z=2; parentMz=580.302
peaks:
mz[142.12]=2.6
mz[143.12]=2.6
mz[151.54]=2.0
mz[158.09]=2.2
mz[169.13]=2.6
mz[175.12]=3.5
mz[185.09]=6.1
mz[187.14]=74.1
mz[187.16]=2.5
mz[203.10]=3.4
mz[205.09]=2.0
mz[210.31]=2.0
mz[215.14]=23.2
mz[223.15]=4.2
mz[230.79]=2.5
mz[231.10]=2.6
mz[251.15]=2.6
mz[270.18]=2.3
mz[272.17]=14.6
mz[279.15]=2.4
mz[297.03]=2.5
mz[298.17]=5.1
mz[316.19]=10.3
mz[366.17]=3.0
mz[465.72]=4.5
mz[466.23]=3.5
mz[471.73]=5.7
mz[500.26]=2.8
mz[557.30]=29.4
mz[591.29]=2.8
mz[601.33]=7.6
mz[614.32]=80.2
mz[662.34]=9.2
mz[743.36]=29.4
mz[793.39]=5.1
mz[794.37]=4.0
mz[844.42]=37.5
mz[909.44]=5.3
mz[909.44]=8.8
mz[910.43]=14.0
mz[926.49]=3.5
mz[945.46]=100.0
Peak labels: 945.46 -> y9; 614.32 -> y6; 187.14 -> a2; 844.42 -> y8; 557.30 -> y5; 743.36 -> y7; 215.14 -> b2; 272.17 -> y2; 316.19 -> b3; 185.09 -> int PS; 298.17 -> b3-18; 175.12 -> y1; 203.10 -> int TT; 231.10 -> int TE; 279.15 -> y5^2+; 158.09 -> y1-17
Ranked matches:
1. TLTTEGPSTPR, probability 0.99
Modified residues: none
Theoretical neutral mass: 1158.5881 Da
Share of listed intensity explained: 79%
Bond coverage: 7 of 10
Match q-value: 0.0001
Precursor neutral mass: 1158.589 Da
Termini: one end was not made by the enzyme
Order taken from the database: T1-L2, P7-T9

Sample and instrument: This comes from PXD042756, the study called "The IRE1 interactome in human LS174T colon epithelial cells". Material from Homo sapiens was analysed. Enzymatic digestion was performed using trypsin. Analysis was carried out on Q Exactive. Note that fragments of known charge are reported as if singly charged.